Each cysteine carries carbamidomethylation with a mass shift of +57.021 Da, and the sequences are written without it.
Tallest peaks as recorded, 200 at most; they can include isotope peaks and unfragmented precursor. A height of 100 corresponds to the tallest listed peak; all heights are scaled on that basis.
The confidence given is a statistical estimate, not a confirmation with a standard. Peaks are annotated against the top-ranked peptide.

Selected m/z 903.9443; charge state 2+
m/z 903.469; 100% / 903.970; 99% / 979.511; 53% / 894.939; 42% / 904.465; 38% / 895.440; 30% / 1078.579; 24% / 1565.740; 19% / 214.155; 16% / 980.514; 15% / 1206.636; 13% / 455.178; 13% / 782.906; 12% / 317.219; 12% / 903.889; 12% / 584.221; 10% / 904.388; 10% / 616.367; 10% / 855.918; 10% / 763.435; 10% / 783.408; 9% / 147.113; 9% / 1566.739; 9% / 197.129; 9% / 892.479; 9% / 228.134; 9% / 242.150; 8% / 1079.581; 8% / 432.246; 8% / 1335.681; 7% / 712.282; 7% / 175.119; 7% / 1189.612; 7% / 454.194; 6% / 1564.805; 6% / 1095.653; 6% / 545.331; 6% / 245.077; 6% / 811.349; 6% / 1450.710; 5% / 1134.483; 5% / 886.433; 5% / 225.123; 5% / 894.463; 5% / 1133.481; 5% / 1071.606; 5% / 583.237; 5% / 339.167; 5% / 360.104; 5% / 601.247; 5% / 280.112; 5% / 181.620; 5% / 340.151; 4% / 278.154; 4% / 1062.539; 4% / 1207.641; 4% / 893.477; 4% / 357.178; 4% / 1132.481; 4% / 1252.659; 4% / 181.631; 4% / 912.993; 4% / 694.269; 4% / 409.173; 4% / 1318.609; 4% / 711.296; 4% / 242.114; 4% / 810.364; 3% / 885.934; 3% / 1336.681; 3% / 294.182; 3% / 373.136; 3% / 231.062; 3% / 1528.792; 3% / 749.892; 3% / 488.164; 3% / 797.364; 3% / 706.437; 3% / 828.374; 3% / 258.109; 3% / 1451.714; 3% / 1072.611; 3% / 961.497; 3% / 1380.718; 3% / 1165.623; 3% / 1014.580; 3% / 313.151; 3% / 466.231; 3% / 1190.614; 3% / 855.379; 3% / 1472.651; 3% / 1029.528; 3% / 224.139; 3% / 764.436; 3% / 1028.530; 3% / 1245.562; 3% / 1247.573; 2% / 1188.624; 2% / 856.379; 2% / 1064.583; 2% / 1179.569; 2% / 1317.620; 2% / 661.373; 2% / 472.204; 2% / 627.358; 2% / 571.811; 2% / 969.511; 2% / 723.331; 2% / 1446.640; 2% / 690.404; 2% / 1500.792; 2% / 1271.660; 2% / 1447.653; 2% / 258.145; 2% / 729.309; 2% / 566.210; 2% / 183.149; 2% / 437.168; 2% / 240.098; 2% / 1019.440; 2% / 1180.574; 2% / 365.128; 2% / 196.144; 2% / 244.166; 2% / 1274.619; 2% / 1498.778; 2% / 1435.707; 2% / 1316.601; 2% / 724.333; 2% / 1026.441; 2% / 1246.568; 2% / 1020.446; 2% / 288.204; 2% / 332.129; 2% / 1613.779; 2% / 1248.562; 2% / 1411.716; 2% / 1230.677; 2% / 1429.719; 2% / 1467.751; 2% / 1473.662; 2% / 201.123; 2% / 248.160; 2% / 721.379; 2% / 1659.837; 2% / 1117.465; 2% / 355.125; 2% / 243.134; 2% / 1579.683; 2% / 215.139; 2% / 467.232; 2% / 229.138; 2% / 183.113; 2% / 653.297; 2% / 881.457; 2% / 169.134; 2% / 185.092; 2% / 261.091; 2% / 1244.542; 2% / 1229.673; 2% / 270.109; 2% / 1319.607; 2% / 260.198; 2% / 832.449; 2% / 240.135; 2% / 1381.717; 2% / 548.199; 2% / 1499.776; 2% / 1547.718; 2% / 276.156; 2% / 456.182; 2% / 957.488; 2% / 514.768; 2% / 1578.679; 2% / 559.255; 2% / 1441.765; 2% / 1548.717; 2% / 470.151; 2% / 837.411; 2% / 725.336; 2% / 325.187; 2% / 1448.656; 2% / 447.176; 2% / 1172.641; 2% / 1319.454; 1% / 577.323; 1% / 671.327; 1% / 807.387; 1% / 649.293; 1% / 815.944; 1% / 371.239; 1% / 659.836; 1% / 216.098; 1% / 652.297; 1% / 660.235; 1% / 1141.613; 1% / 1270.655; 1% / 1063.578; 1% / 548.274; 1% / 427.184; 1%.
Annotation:
ion	m/z
y9+	979.511
prec-H2O++	894.939
prec-H2O++ iso1	895.440
y10+	1078.579
y14+	1565.740
a2+	214.155
y9+ iso1	980.514
y11+	1206.636
b4-NH3+	455.178
y3+	317.219
b5-NH3+	584.221
y6+	616.367
y7+	763.435
y1+	147.113
y14+ iso1	1566.739
y8+	892.479
int(QV)	228.134
b2+	242.150
y10+ iso1	1079.581
y4+	432.246
y12+	1335.681
b6-NH3+	712.282
y11-NH3+	1189.612
b4-H2O+	454.194
y5+	545.331
int(DE)	245.077
b7-NH3+	811.349
y13+	1450.710
b2-NH3+	225.123
b5-H2O+	583.237
b3-H2O+	339.167
int(DDE)	360.104
b5+	601.247
b3-NH3+	340.151
y11+ iso1	1207.641
y8+ iso1	893.477
b3+	357.178
b6-H2O+	711.296
b7-H2O+	810.364
y12+ iso1	1336.681
int(DEQ)	373.136
int(DD)	231.062
int(DDEQ)	488.164
b7+	828.374
int(EQ)	258.109
y13+ iso1	1451.714
y9-H2O+	961.497
y11-NH3+ iso1	1190.614
b13-H2O+	1472.651
b2-H2O+	224.139
y7+ iso1	764.436
y11-H2O+	1188.624
b4+	472.204
b6+	729.309
int(EQ-H2O)	240.098
b9-H2O+	1026.441
b13-H2O+ iso1	1473.662
int(DEQ-H2O)	355.125
int(QV) iso1	229.138
b11-H2O+	1244.542
y2+	260.198
b4-NH3+ iso1	456.182
y12-NH3++	659.836
Possible identities: {"QLDDEQVSEFALDGLK": 0.99}
Modifications: none
Theoretical neutral mass: 1805.8683 Da
Error: +3.2 ppm
Cleavages seen: 14 of 15
Residues whose order the peaks leave open: Q1-L2

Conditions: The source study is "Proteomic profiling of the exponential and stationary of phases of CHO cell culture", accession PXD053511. Sampled organism(s): Cricetulus griseus. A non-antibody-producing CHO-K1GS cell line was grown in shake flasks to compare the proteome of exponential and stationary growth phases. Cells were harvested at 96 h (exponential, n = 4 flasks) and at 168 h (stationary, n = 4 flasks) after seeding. Sample conditions: strain: CHO-K1GS (non-antibody producing); material: cell pellet; medium: CD FortiCHO with 4 mM L-glutamine; treatment: cycloheximide before harvest; dose: 100 µg/ml for 5 min; time: 96 h (exponential phase). Digestion was done with trypsin. MS2 spectra: HCD, acquired on Orbitrap Eclipse.